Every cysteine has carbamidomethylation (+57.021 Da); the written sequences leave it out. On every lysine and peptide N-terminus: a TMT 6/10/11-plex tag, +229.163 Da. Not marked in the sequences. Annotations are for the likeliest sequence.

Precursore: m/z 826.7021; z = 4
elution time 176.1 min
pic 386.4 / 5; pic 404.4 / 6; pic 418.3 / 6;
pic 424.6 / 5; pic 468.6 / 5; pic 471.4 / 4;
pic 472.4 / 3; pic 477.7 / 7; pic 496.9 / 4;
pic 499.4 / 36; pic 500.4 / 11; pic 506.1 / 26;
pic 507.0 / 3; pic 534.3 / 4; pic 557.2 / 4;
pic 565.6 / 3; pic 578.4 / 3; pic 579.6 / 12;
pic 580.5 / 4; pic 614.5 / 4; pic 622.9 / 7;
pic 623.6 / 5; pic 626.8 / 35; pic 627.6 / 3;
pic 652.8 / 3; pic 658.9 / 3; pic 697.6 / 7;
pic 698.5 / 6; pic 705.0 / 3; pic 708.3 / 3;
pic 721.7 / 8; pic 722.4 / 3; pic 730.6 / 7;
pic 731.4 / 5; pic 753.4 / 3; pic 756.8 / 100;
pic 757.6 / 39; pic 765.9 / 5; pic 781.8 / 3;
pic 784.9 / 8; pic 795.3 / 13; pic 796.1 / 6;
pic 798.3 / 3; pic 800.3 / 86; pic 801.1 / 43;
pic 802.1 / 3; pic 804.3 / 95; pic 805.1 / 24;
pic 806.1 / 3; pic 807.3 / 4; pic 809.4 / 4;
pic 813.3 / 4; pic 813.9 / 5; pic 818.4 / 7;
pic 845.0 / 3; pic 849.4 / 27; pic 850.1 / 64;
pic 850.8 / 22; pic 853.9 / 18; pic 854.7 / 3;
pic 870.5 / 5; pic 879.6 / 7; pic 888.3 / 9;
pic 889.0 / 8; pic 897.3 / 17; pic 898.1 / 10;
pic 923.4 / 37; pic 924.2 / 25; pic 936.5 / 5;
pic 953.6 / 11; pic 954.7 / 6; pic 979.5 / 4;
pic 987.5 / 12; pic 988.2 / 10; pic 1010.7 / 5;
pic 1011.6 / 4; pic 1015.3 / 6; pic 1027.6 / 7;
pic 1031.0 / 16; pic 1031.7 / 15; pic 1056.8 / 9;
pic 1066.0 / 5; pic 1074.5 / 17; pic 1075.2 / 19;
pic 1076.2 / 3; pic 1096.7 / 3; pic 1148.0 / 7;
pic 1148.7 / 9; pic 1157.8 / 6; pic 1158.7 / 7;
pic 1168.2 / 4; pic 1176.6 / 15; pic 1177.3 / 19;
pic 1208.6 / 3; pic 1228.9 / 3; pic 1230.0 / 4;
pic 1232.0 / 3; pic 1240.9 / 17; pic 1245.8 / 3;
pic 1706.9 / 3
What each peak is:
386.4,b2
471.4,a3
499.4,b3
500.4,b3 M+1
506.1,b8++
626.8,y11++
697.6,b5
756.8,y13++
800.3,y14++
849.4,y15++
853.9,b14++
888.3,b15-H2O++
897.3,b15++
923.4,y16++
953.6,b7
954.7,b7 M+1
987.5,y17++
1010.7,b8
1011.6,b8 M+1
1031.0,y18++
1074.5,y19++
1157.8,b9
1176.6,y21++
Suggested sequence: VGLPTQQGFSSQFVSPYPPPLPQRPPPR
Confidence: very strong
Mods: only the fixed ones; Formula: C151[13C]4H236N39[15N]O40; Monoisotopic mass: 3302.7767 Da; Mass error: +0.8 ppm; Bonds covered: 13 of 27; Stretches of unproven order: V1-G2, P4-T5, P16-Y17, P18-R28

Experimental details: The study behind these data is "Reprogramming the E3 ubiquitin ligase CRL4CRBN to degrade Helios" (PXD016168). The sample was prepared from Homo sapiens. Recorded for this sample: run type: fraction series; strain: Jurkat; material: cells; health: T-cell acute lymphoblastic leukemia cell line; time: 4 hours; tmt channels: vehicle (DMSO) x3, ALV1 1 µM, ALV2 1 µM; fraction: 20. Proteins were proteolysed with trypsin. Instrument = Orbitrap Fusion Lumos; fragmentation = CID. Fragments were measured at unit resolution, so match them within 0.5 m/z.